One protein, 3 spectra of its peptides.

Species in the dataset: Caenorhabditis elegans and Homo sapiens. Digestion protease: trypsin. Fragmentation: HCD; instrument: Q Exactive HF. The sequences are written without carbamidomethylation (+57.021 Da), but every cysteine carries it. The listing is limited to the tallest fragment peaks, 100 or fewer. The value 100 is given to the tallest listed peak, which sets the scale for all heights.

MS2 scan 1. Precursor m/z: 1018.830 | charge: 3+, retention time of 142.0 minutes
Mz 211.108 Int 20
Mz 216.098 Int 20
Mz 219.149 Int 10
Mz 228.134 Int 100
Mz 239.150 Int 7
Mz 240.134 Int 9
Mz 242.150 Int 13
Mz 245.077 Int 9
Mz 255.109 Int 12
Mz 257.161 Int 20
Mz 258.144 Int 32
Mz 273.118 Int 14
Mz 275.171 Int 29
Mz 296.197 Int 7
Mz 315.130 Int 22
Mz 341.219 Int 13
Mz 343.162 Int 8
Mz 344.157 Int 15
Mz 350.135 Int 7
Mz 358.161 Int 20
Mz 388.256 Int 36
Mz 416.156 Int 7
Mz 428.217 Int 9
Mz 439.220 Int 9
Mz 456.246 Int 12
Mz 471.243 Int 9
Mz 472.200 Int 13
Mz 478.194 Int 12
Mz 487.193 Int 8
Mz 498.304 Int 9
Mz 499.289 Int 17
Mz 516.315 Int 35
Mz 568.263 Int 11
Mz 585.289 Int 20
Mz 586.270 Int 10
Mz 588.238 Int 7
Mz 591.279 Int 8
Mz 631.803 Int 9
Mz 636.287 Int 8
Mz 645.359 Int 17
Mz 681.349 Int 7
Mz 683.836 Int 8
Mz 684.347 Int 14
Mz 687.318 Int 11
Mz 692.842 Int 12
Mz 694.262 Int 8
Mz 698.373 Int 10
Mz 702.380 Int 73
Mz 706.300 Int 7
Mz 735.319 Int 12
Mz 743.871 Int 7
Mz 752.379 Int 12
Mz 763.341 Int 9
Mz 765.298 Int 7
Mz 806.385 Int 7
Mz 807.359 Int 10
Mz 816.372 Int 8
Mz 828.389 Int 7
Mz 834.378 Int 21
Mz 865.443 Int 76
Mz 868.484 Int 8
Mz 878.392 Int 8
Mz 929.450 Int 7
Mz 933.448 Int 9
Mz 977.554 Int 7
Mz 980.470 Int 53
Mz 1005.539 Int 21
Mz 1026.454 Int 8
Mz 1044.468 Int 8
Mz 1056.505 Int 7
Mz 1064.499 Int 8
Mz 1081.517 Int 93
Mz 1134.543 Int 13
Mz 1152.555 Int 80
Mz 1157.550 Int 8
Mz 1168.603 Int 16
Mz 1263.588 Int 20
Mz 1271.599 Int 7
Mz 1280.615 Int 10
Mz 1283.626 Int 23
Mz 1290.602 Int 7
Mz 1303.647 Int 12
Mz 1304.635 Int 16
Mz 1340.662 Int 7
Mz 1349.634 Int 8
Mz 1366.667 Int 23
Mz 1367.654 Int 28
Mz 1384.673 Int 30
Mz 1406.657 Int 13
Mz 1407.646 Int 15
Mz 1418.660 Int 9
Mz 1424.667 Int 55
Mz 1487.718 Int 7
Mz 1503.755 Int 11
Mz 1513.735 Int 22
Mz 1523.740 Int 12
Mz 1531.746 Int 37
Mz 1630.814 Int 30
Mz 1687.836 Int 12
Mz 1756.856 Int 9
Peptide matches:
1. LNLDEIVAHYDTFVGSQATDYGEQLQK (0.99)
Ion assignments:
ion	m/z
b2+	228.134
y9+	1081.517
y10+	1152.555
y7+	865.443
y6+	702.380
y13+	1424.667
y8+	980.470
b13+	1531.746
y3+	388.256
y4+	516.315
y2-NH3+	258.144
b14+	1630.814
b12+	1384.673
y2+	275.171
y12+	1367.654
b11+	1283.626
b12-H2O+	1366.667
internal GEQ	315.130
b13-H2O+	1513.735
b9+	1005.539
b5+	585.289
y2-H2O+	257.161
b2-NH3+	211.108
internal LDE	358.161
y11-NH3+	1263.588
internal SQ	216.098
y4-NH3+	499.289
y5+	645.359
b10+	1168.603
internal GSQA	344.157
y13-NH3+	1407.646
internal GSQ	273.118
y13-H2O+	1406.657
y10-H2O+	1134.543
internal QL	242.150
b3+	341.219
internal GSQ-H2O	255.109
b15+	1687.836
b4+	456.246
internal YGEQ	478.194
b12++	692.842
y14+	1523.740
a13+	1503.755
b5-NH3+	568.263
y11+	1280.615
b6+	698.373
b16-H2O+	1756.856
internal LDEI	471.243
b4-NH3+	439.220
internal GEQL	428.217
internal DE	245.077
y4-H2O+	498.304
y11-H2O++	631.803
y12-H2O+	1349.634
internal AHYD	487.193
internal NLD	343.162
y9-NH3+	1064.499
b12-H2O++	683.836
b8+	868.484
internal HYD	416.156
b6-NH3+	681.349
internal YGE	350.135

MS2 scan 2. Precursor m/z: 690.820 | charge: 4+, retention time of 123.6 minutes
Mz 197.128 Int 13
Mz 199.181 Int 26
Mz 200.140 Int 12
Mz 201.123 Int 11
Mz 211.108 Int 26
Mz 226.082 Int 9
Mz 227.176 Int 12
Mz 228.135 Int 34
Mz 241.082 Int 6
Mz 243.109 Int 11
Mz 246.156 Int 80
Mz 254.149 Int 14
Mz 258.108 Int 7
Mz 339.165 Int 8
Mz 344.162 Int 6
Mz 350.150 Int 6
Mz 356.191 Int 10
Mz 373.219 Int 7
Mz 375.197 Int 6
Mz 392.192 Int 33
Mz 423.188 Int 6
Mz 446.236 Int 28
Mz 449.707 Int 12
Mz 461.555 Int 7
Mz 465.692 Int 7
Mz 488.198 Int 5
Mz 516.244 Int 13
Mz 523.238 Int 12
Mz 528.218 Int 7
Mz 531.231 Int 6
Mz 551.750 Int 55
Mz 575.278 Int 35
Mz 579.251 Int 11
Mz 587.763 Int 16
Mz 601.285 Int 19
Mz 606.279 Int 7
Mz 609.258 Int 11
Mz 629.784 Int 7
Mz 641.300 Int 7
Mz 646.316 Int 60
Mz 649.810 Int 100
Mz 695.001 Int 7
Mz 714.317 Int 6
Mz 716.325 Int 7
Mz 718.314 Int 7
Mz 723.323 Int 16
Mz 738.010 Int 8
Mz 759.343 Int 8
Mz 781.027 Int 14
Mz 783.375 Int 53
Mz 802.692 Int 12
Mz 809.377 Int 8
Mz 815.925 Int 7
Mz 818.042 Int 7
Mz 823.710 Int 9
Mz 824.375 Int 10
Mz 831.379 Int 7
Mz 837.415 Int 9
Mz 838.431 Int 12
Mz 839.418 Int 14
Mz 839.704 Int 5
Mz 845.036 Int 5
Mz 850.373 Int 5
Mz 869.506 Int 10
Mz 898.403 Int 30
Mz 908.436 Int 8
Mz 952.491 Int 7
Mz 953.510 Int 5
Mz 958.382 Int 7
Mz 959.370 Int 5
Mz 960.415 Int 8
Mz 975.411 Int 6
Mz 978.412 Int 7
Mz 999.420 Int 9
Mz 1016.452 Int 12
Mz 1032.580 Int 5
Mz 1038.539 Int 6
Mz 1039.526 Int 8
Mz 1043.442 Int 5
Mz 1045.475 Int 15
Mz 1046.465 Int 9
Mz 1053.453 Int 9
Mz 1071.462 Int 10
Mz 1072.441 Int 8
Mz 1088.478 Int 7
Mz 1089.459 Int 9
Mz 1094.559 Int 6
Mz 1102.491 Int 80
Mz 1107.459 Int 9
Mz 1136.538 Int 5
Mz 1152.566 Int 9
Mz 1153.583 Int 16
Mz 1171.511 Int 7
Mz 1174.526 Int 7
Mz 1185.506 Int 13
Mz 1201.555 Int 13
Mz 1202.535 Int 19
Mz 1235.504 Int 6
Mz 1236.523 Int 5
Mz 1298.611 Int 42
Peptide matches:
1. LNQEEMRDWIM[+15.9949]PVGFDHAEAEAR (0.99)
Ion assignments:
ion	m/z
y12++	649.810
y2+	246.156
y10+	1102.491
y6+	646.316
y10++	551.750
y7+	783.375
y12+	1298.611
y5+	575.278
b2+	228.135
y7++	392.192
y8+	898.403
y4+	446.236
b2-NH3+	211.108
b9+	1202.535
y11++	601.285
y13++	723.323
y9+	1045.475
internal PVG	254.149
y11+	1201.555
internal PV	197.128
b9-NH3+	1185.506
internal PVGFD	516.244
a2+	200.140
b8+	1016.452
y8++	449.707
y9++	523.238
internal NQ	243.109
b3+	356.191
b8-NH3+	999.420
y19+++	759.343
b3-NH3+	339.165
y12-NH3++	641.300
y18+++	716.325
internal QE	258.108
a9+	1174.526
y3+	375.197
y13-H2O++	714.317
internal M[+15.9949]PV	344.162
y21+++	845.036

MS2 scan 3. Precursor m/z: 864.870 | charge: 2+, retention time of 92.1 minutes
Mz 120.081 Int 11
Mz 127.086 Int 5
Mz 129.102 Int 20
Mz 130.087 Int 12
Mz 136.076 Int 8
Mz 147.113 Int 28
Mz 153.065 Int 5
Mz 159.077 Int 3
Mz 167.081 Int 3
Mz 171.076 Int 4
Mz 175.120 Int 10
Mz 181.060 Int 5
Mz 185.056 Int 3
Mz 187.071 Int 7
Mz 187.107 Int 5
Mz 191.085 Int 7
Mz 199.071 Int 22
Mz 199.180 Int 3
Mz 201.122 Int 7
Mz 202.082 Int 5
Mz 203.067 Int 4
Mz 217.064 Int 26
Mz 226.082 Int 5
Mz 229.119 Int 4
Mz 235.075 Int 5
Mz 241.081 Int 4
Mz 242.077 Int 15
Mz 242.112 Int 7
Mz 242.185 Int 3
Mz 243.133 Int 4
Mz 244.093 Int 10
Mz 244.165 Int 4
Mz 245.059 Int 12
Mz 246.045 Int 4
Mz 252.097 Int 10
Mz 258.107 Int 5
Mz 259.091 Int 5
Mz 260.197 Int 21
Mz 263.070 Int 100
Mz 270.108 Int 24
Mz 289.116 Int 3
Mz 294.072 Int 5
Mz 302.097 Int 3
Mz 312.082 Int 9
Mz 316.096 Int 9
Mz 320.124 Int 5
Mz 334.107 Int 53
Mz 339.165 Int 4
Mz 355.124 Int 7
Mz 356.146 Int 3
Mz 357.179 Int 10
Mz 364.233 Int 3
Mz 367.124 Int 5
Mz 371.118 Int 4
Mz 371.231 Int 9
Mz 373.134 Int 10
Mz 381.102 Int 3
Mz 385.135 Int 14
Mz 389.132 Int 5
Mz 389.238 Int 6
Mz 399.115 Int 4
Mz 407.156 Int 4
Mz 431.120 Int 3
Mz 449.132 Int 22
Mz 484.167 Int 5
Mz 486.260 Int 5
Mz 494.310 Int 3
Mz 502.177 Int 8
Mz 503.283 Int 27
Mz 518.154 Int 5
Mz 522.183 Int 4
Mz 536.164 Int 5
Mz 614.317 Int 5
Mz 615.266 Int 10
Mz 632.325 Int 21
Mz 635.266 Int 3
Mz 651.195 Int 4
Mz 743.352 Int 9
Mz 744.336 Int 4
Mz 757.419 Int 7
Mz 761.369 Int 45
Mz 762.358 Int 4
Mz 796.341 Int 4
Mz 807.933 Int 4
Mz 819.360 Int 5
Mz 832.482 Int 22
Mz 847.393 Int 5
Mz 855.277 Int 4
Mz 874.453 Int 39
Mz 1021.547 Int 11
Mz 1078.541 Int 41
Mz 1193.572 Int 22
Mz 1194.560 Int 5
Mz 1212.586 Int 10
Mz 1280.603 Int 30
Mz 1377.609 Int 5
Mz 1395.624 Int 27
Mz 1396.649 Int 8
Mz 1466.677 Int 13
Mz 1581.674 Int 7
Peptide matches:
1. M[+15.9949]DADSDGFIEENELK (0.99)
Ion assignments:
ion	m/z
b2+	263.070
b3+	334.107
y6+	761.369
y9+	1078.541
y7+	874.453
y11+	1280.603
y1+	147.113
y4+	503.283
y12+	1395.624
b3-CH4SO+	270.108
b2-CH4SO+	199.071
y10+	1193.572
b4+	449.132
y2+	260.197
y5+	632.325
y1-H2O+	129.102
b4-CH4SO+	385.135
y13+	1466.677
b2-H2O+	245.059
y1-NH3+	130.087
imm F	120.081
internal NEL	357.179
internal EN	244.093
internal EEN	373.134
y6-H2O+	743.352
y3-H2O+	371.231
b3-H2O+	316.096
internal EENE	502.177
internal DA	187.071
internal EEN-H2O	355.124
y3+	389.238
internal DGF	320.124
internal EE	259.091
y5-H2O+	614.317
a2+	235.075
internal DADS	389.132
b5-H2O+	518.154
b5+	536.164
y12-H2O+	1377.609
y4-NH3+	486.260
internal EN-H2O	226.082
b6+	651.195
internal IE	243.133
y6-NH3+	744.336
internal DS	203.067
b8+	855.277
internal NEL-H2O	339.165
internal SDGF	407.156
internal EE-H2O	241.081
y2-H2O+	242.185
b4-H2O+	431.120
internal DAD	302.097
internal DA-CO	159.077
internal DS-H2O	185.056

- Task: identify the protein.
  Reticulocalbin-3 (calu-1, G5EBH7, Caenorhabditis elegans).

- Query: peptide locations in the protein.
  MDADSDGFIEENELK (72-86), LNQEEMRDWIMPVGFDHAEAEAR (246-268), LNLDEIVAHYDTFVGSQATDYGEQLQK (282-308).

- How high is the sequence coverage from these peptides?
  65 of 314 residues (21%).